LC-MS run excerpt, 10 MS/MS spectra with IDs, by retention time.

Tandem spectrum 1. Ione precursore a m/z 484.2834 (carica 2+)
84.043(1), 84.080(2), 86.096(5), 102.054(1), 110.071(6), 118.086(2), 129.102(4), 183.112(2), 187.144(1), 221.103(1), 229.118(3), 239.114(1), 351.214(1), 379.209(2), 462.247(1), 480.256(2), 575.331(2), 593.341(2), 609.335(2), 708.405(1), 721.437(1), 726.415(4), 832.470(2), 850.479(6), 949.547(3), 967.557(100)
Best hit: AGIHTLKEV
Estimated confidence: 99%
Marked peaks: imm. E-H2O = 84.043, imm. K-NH3 = 84.080, imm. L/I = 86.096, imm. E = 102.054, imm. H = 110.071, y_1 = 118.086, y_2-H2O = 229.118, a_4 = 351.214, b_4 = 379.209, b_5-H2O = 462.247, b_5 = 480.256, b_6-H2O = 575.331, b_6 = 593.341, y_6-H2O = 708.405, b_7 = 721.437, y_6 = 726.415, b_8-H2O = 832.470, b_8 = 850.479, p = 967.557

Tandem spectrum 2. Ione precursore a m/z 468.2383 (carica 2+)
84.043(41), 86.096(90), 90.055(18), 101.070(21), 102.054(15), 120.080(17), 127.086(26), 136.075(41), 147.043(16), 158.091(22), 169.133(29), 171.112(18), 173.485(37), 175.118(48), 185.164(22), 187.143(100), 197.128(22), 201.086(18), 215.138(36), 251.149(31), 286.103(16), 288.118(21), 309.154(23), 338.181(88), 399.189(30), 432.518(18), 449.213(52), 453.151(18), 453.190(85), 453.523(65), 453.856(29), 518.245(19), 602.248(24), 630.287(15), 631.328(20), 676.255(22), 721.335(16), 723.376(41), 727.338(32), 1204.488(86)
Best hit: TLSSELSQA
Estimated confidence: 98%
Marked peaks: imm. E-H2O = 84.043, imm. L/I = 86.096, y_1 = 90.055, imm. Q = 101.070, imm. E = 102.054, a_2 = 187.143, b_2-H2O = 197.128, y_2-NH3 = 201.086, b_2 = 215.138, y_3-NH3 = 288.118, b_5 = 518.245, b_6 = 631.328, y_7 = 721.335

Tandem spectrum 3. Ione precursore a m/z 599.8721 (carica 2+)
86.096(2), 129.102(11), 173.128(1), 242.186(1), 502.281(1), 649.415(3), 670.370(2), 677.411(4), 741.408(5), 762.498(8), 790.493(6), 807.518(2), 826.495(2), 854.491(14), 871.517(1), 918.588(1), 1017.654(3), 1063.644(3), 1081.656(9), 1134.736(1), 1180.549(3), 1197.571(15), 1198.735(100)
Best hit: RM[+15.9949]VVPAALKVV
Estimated confidence: 99%
Marked peaks: imm. L/I = 86.096, b_4 = 502.281, b_6 = 670.370, b_7-CH4SO = 677.411, b_7 = 741.408, b_8-CH4SO = 790.493, a_8 = 826.495, b_8 = 854.491, b_9-CH4SO = 918.588, b_10-CH4SO = 1017.654, b_10-H2O = 1063.644, b_10 = 1081.656, p = 1198.735

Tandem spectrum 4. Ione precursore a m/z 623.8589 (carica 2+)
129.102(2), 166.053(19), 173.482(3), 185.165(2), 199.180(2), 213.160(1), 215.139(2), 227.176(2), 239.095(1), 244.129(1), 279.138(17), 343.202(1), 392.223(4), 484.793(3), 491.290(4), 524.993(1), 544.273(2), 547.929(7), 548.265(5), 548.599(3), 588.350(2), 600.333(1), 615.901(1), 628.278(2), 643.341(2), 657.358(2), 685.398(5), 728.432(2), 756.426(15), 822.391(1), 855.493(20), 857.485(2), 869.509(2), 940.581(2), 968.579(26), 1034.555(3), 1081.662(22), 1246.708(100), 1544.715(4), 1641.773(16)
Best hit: VLDKGSGVVIIM[+15.9949]
Estimated confidence: 99%
Marked peaks: y_1 = 166.053, a_2 = 185.165, internal II-CO = 199.180, b_2 = 213.160, y_2-CH4SO = 215.139, internal II = 227.176, internal DK = 244.129, y_2 = 279.138, y_3 = 392.223, b_10 2+ = 484.793, y_4 = 491.290, b_6 = 600.333, b_7 = 657.358, a_8 = 728.432, b_8 = 756.426, b_9 = 855.493, a_10 = 940.581, b_10 = 968.579, y_10 = 1034.555, b_11 = 1081.662, p = 1246.708

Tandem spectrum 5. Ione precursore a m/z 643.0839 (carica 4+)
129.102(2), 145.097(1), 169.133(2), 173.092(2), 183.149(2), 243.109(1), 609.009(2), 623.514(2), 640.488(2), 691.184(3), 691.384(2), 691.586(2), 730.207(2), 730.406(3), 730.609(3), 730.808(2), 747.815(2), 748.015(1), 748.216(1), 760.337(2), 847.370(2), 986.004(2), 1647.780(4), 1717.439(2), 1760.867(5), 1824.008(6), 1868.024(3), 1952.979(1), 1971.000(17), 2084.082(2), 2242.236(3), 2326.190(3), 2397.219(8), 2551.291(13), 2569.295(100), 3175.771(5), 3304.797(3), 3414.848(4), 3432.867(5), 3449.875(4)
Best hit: ATANQIPIISAEHLTSHKYVTQM[+15.9949]
Estimated confidence: 90%
Marked peaks: a_2 = 145.097, b_2 = 173.092, b_14 2+ = 730.406, y_17 2+ = 986.004, y_14 = 1647.780, y_15 = 1760.867, y_17-H2O = 1952.979, y_17 = 1971.000, y_18 = 2084.082, y_20 = 2326.190, y_21 = 2397.219, p = 2569.295

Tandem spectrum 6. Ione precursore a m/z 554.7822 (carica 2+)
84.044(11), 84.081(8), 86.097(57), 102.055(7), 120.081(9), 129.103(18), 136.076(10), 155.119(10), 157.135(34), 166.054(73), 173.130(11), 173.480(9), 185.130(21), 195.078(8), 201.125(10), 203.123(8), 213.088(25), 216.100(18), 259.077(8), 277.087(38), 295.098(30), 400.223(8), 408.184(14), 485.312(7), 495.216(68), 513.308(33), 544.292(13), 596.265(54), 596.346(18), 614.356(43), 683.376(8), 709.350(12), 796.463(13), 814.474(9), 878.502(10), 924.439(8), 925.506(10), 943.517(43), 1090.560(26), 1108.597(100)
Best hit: ALSQLTSLEM[+15.9949]
Estimated confidence: 99%
Marked peaks: imm. E-H2O = 84.044, imm. L/I = 86.097, imm. E = 102.055, a_2 = 157.135, y_1 = 166.054, internal LS-CO = 173.130, b_2 = 185.130, internal LS = 201.125, internal SQ = 216.100, y_2-H2O = 277.087, y_2 = 295.098, b_4 = 400.223, y_3 = 408.184, a_5 = 485.312, y_4 = 495.216, b_5 = 513.308, y_5 = 596.265, b_6-H2O = 596.346, b_6 = 614.356, b_7-H2O = 683.376, y_6 = 709.350, b_8-H2O = 796.463, b_8 = 814.474, y_8 = 924.439, b_9-H2O = 925.506, b_9 = 943.517

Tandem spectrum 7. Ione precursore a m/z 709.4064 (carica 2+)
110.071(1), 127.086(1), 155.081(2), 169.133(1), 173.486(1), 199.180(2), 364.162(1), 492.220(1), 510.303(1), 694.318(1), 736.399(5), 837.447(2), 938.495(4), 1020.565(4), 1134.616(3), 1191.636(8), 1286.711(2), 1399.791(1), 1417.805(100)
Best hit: LLGPVTTPEHQLL
Estimated confidence: 99%
Marked peaks: imm. H = 110.071, a_2 = 199.180, internal PEH = 364.162, internal PEHQ = 492.220, y_4 = 510.303, y_6 = 736.399, y_7 = 837.447, y_8 = 938.495, y_10 = 1134.616, y_11 = 1191.636, b_12 = 1286.711, p = 1417.805

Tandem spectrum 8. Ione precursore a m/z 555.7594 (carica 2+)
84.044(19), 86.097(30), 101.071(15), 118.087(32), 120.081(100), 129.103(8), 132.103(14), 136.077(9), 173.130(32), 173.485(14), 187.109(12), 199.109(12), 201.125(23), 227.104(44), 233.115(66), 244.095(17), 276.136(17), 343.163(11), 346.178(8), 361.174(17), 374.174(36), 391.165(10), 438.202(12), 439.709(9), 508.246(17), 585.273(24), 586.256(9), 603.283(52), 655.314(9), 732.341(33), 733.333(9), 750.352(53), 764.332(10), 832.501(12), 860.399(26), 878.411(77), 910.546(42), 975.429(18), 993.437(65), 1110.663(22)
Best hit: QTPEFFQDV
Estimated confidence: 99%
Marked peaks: imm. E-H2O = 84.044, a_1 = 101.071, y_1 = 118.087, imm. F = 120.081, internal TP = 199.109, internal PE = 227.104, y_2 = 233.115, internal QD = 244.095, internal FQ = 276.136, y_3-H2O = 343.163, y_3 = 361.174, internal PEF = 374.174, internal FQD = 391.165, b_4-H2O = 438.202, y_4 = 508.246, b_5-H2O = 585.273, b_5-NH3 = 586.256, b_5 = 603.283, y_5 = 655.314, b_6-H2O = 732.341, b_6 = 750.352, internal PEFFQD = 764.332, b_7-H2O = 860.399, b_7 = 878.411, b_8-H2O = 975.429, b_8 = 993.437

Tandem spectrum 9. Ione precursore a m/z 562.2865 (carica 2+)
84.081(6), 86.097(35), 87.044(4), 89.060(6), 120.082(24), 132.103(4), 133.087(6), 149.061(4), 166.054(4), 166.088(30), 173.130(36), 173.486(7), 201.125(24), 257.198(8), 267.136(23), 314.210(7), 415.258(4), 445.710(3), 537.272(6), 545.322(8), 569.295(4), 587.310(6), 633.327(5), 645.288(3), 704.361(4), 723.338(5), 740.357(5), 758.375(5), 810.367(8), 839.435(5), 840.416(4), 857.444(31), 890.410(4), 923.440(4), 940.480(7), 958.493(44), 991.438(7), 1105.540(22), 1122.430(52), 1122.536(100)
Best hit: SLLSGEGNVTF
Estimated confidence: 99%
Marked peaks: imm. L/I = 86.097, imm. F = 120.082, y_1 = 166.088, a_2 = 173.130, b_2 = 201.125, y_2 = 267.136, b_3 = 314.210, y_5 = 537.272, b_6-H2O = 569.295, b_6 = 587.310, y_7 = 723.338, b_8-H2O = 740.357, b_8 = 758.375, y_8 = 810.367, b_9-H2O = 839.435, b_9-NH3 = 840.416, b_9 = 857.444, b_10-H2O = 940.480, b_10 = 958.493

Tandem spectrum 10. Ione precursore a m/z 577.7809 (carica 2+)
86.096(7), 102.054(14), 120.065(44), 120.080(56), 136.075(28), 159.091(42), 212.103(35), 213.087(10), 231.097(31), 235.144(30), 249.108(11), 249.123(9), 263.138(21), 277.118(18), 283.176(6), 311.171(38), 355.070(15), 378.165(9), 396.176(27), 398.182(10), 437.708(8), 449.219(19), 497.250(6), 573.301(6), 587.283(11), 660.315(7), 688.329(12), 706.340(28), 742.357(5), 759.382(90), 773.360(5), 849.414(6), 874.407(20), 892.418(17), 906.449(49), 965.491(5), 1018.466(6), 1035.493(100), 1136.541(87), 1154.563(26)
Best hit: YVWPNVFET
Estimated confidence: 99%
Marked peaks: y_1-H2O = 102.054, y_1 = 120.065, imm. F = 120.080, imm. Y = 136.075, imm. W = 159.091, internal PN = 212.103, y_2-H2O = 231.097, a_2 = 235.144, y_2 = 249.108, internal FE-CO = 249.123, b_2 = 263.138, internal FE = 277.118, internal PNV = 311.171, y_3-H2O = 378.165, y_3 = 396.176, internal WPN = 398.182, b_3 = 449.219, internal VWPN = 497.250, internal PNVFE = 587.283, b_5 = 660.315, y_6-H2O = 688.329, y_6 = 706.340, b_6-NH3 = 742.357, b_6 = 759.382, y_7-H2O = 874.407, y_7 = 892.418, b_7 = 906.449, b_8-NH3 = 1018.466, b_8 = 1035.493

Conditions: The sample was taken from Homo sapiens. Conditions of this sample: run type: fraction series; strain: SK-N-MC expressing HLA-A*02:01; material: cells; health: Ewing sarcoma; treatment: untreated; extract: HLA class I peptides (bb7.2 immunoprecipitation); fraction: 5. A protease was not used on the sample before the peptides were measured. The mass spectrometer used for acquisition was Orbitrap Fusion.